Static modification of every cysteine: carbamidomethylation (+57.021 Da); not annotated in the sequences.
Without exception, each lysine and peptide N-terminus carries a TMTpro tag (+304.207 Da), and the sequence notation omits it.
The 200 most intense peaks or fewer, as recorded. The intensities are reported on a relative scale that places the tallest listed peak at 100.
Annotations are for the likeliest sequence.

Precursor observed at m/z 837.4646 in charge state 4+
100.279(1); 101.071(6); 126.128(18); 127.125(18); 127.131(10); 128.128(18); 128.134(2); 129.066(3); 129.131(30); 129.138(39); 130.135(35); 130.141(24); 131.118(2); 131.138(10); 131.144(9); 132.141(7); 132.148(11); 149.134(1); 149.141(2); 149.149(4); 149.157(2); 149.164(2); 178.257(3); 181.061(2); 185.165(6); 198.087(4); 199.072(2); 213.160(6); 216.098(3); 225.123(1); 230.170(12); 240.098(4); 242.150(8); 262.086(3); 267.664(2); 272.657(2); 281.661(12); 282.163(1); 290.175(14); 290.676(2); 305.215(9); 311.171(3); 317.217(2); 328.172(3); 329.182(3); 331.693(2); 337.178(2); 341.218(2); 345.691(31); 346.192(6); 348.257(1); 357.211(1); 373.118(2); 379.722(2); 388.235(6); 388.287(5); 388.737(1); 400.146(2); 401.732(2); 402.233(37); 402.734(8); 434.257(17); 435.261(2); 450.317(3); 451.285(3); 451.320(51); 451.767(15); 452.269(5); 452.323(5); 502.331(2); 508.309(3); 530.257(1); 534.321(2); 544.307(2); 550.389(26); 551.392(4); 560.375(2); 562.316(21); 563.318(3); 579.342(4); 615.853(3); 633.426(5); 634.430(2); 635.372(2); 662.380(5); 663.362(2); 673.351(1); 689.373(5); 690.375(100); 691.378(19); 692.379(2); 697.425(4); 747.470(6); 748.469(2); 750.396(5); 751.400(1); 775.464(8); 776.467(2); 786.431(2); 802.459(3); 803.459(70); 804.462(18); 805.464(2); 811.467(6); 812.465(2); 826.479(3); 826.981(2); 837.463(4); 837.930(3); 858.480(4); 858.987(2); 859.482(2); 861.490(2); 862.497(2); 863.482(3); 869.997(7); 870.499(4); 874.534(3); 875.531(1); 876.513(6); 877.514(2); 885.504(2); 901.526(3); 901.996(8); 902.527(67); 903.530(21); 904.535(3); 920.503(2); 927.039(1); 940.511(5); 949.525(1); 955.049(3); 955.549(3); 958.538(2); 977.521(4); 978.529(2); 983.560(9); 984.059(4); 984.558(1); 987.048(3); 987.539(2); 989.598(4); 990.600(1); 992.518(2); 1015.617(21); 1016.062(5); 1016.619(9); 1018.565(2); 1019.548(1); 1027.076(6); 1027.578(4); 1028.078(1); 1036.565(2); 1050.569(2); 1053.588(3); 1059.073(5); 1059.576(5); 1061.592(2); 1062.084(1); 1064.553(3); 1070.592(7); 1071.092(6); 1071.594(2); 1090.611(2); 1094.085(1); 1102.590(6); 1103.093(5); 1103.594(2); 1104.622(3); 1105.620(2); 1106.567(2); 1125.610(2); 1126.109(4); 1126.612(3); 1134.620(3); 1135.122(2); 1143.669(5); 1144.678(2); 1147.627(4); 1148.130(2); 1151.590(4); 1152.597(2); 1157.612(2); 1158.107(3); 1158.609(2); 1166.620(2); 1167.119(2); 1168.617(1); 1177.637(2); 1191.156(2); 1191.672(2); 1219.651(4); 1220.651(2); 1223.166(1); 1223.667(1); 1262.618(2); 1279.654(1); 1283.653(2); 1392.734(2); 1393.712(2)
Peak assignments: imm(Q) 101.071, reporter 126.128, reporter 127.125, reporter 127.131, reporter 128.128, reporter 128.134, reporter 129.131, reporter 129.138, reporter 130.135, reporter 130.141, reporter 131.138, reporter 131.144, reporter 132.141, reporter 132.148, internal IV-CO 185.165, internal QS-H2O 198.087, internal IV 213.160, internal QS 216.098, internal QI 242.150, internal NM(ox) 262.086, whole tag 305.215, internal IQS-H2O 311.171, internal IQS 329.182, internal QIV 341.218, b1 434.257, b1+i 435.261, y1 451.320, y1+i 452.323, a2 534.321, b2-H2O 544.307, y2 550.389, y2+i 551.392, b2 562.316, b2+i 563.318, y3-CH4SO 633.426, y3-CH4SO+i 634.430, internal SKD 635.372, a3 662.380, internal KDD 663.362, b3-NH3 673.351, b3 690.375, b3+i 691.378, b3+2i 692.379, y3 697.425, y4-CH4SO 747.470, y4-CH4SO+i 748.469, internal SKDD 750.396, internal SKDD+i 751.400, a4 775.464, a4+i 776.467, b4-NH3 786.431, b4 803.459, b4+i 804.462, b4+2i 805.464, y4 811.467, y4+i 812.465, y9-CH4SO^2 826.479, y9-CH4SO^2+i 826.981, precursor^4 837.463, y9^2 858.480, y9^2+i 858.987, y9^2+2i 859.482, y10-CH4SO^2 869.997, y10-CH4SO^2+i 870.499, a5 874.534, a5+i 875.531, y5-CH4SO 876.513, y5-CH4SO+i 877.514, b5-NH3 885.504, y10^2 901.996, b5 902.527, b5+i 903.530, b5+2i 904.535, y5 940.511, y11-H2O^2 949.525, y12-CH4SO^2 955.049, y12-CH4SO^2+i 955.549, y11^2 958.538, y12^2 987.048, y6-CH4SO 989.598, y6-CH4SO+i 990.600, b6 1015.617, b6+i 1016.619, y14-CH4SO^2 1027.076, y14-CH4SO^2+i 1027.578, y14-CH4SO^2+2i 1028.078, y6-NH3 1036.565, y14-NH3^2 1050.569, y6 1053.588, y14^2 1059.073, y14^2+i 1059.576, y15-CH4SO^2 1070.592, y15-CH4SO^2+i 1071.092, y15-CH4SO^2+2i 1071.594, y15-NH3^2 1094.085, y15^2 1102.590, y15^2+i 1103.093, y15^2+2i 1103.594, y7-CH4SO 1104.622, y7-CH4SO+i 1105.620, y16-CH4SO^2 1134.620, y16-CH4SO^2+i 1135.122, b7 1143.669, b7+i 1144.678, b16^2 1147.627, b16^2+i 1148.130, y7-NH3 1151.590, y7-NH3+i 1152.597, y16-H2O^2 1157.612, y16-NH3^2 1158.107, y16-NH3^2+i 1158.609, y16^2 1166.620, y16^2+i 1167.119, y7 1168.617, y17-CH4SO^2 1191.156, y8-CH4SO 1219.651, y8-CH4SO+i 1220.651, y17^2 1223.166, y17^2+i 1223.667, y8 1283.653
Peptide call: EQQIVIQSSGGLSKDDIENM(ox)VK, probability 99%
Modified residues: oxidation on M20; Elemental formula: C125[13C]21H247N31[15N]6O48S; Error: +0.6 ppm; Share of listed intensity explained: 76%; Bond coverage: 20 of 21; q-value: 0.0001; From protein: Stress-70 protein, mitochondrial (Hspa9, P38647); Precursor neutral mass: 3345.829 Da

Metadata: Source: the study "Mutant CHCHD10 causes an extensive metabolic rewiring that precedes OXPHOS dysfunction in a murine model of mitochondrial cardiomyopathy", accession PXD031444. This sample is of Mus musculus origin. Conditions of this sample: material: heart. The peptides come from proteins digested with trypsin. Instrument and fragmentation method: Orbitrap Fusion Lumos, HCD.